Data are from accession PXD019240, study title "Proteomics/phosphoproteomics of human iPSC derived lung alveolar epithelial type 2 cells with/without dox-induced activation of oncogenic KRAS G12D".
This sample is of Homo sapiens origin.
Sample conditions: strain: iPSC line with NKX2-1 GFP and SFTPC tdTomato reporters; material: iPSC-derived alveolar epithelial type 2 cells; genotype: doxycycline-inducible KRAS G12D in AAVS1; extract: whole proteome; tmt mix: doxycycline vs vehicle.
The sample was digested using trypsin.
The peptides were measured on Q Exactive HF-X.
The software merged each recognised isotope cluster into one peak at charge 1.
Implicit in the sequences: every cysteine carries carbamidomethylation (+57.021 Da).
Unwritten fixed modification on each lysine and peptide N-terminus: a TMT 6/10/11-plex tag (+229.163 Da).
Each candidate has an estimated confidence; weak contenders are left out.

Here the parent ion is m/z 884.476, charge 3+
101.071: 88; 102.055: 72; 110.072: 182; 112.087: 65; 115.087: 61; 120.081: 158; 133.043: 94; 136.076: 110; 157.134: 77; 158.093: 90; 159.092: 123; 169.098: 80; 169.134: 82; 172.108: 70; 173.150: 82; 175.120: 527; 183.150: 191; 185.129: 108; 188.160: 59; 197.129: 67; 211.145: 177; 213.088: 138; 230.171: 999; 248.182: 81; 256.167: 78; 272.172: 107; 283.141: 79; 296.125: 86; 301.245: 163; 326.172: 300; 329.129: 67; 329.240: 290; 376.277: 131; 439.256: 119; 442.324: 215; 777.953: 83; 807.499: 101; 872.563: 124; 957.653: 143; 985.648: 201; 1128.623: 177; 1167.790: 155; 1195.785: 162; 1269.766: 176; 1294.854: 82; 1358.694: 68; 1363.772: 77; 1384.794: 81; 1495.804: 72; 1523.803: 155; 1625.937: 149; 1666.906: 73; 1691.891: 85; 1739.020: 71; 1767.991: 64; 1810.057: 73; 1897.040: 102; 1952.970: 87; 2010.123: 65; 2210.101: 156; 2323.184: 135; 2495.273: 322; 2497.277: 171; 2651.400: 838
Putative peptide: VLPERPGQWACPACTLLNALR (0.90)
Elemental formula: C114[13C]4H192N33[15N]O31S2
Calculated mass: 2650.4039 Da
Species: Homo sapiens
Observed mass: 2650.406 Da
Assignments:
101.071: 88 = Q immonium; 102.055: 72 = E immonium; 110.072: 182 = ?; 112.087: 65 = R-17 immonium; 115.087: 61 = ?; 120.081: 158 = ?; 133.043: 94 = C(cam) immonium; 136.076: 110 = ?; 157.134: 77 = ?; 158.093: 90 = y1-17; 159.092: 123 = W immonium; 169.098: 80 = ?; 169.134: 82 = ?; 172.108: 70 = ?; 173.150: 82 = ?; 175.120: 527 = y1; 183.150: 191 = ?; 185.129: 108 = ?; 188.160: 59 = ?; 197.129: 67 = ?; 211.145: 177 = ?; 213.088: 138 = ?; 230.171: 999 = whole tag; 248.182: 81 = ?; 256.167: 78 = ?; 272.172: 107 = ?; 283.141: 79 = internal PGQ; 296.125: 86 = ?; 301.245: 163 = a1; 326.172: 300 = ?; 329.129: 67 = internal ACP; 329.240: 290 = b1; 376.277: 131 = ?; 439.256: 119 = ?; 442.324: 215 = b2; 777.953: 83 = ?; 807.499: 101 = b5-17; 872.563: 124 = ?; 957.653: 143 = ?; 985.648: 201 = ?; 1128.623: 177 = y10; 1167.790: 155 = ?; 1195.785: 162 = ?; 1269.766: 176 = ?; 1294.854: 82 = ?; 1358.694: 68 = ?; 1363.772: 77 = b10; 1384.794: 81 = ?; 1495.804: 72 = a11; 1523.803: 155 = b11; 1625.937: 149 = ?; 1666.906: 73 = ?; 1691.891: 85 = b13; 1739.020: 71 = ?; 1767.991: 64 = ?; 1810.057: 73 = ?; 1897.040: 102 = ?; 1952.970: 87 = b15; 2010.123: 65 = ?; 2210.101: 156 = y19; 2323.184: 135 = y20; 2495.273: 322 = ?; 2497.277: 171 = ?; 2651.400: 838 = ?